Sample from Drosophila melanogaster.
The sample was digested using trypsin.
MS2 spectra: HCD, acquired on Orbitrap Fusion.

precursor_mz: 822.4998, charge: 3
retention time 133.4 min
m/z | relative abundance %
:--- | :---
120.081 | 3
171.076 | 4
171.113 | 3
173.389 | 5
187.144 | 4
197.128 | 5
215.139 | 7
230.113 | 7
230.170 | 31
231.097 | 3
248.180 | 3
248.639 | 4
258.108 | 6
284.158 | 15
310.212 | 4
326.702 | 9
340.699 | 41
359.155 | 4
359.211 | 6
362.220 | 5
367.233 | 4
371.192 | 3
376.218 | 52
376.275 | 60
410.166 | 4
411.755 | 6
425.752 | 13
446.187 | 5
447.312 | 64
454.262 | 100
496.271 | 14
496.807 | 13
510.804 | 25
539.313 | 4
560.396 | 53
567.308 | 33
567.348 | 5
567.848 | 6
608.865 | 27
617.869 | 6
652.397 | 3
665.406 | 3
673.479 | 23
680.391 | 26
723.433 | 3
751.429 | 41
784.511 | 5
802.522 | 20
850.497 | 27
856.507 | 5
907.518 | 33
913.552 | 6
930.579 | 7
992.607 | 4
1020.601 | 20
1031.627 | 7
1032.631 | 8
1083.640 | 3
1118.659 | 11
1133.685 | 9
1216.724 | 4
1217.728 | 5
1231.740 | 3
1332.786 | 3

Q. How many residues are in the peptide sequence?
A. The peptide has 19 residues.

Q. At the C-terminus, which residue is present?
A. Lysine, K.

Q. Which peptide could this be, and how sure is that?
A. (tmt)-EHALAVGLLTLSTQEILAK(tmt) - 99%

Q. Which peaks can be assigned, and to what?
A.
internal AV 171.11
internal LT-CO 187.14
internal LT-H2O 197.13
internal LT 215.14
internal TQ 230.11
tag ion 230.17
b2++ 248.64
internal QE 258.11
b3++ 284.16
b4++ 340.70
internal TQE 359.16
b1 359.21
internal QEI 371.19
b5++ 376.22
y1 376.28
b6++ 425.75
internal STQE 446.19
y2 447.31
b7++ 454.26
b2 496.27
b8++ 510.80
a3 539.31
y3 560.40
b3 567.31
b9++ 567.35
b9++ isotope 567.85
b10-H2O++ 608.87
b10++ 617.87
a4 652.40
b11-H2O++ 665.41
y4 673.48
b4 680.39
a5 723.43
b5 751.43
y5-H2O 784.51
y5 802.52
b6 850.50
b7 907.52
y6-NH3 913.55
y6 930.58
a8 992.61
b8 1020.60
y7 1031.63
y7 isotope 1032.63
y8 1118.66
b9 1133.69
b10-H2O 1216.72
b10-H2O isotope 1217.73
y9 1231.74
y10 1332.79

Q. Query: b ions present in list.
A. b1, b2, b3, b4, b5, b6, b7, b8, b9 and b10.

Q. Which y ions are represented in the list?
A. y1, y2, y3, y4, y5, y6, y7, y8, y9 and y10.

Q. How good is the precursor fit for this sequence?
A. We calculate m/z 822.4963, so the error is +4.3 ppm.

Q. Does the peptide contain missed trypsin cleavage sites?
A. Zero missed sites.